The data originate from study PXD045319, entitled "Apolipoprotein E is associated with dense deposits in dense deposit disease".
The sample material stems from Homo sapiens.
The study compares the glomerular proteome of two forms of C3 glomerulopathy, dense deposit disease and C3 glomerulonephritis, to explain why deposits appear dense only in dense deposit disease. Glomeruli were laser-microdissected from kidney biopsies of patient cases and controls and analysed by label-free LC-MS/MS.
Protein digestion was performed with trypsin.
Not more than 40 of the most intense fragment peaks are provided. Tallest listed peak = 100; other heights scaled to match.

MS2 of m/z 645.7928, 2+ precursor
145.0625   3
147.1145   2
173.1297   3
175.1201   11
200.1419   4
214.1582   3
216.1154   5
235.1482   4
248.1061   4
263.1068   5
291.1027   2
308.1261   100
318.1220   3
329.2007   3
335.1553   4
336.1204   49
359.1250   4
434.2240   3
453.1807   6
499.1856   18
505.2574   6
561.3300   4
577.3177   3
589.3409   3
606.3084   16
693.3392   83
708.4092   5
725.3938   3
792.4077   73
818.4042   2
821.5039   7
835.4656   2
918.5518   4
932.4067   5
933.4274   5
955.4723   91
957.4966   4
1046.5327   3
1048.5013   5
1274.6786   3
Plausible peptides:
1. (cam)-DYYVSTAVC(cam)R	0.70
Marked peaks: 175.1201 [y1]; 335.1553 [y2]; 434.2240 [y3]; 505.2574 [y4]; 606.3084 [y5]; 693.3392 [y6]; 792.4077 [y7]; 955.4723 [y8]; 336.1204 [b2]; 499.1856 [b3]; 318.1220 [y2-17]; 145.0625 [a1]; 308.1261 [a2]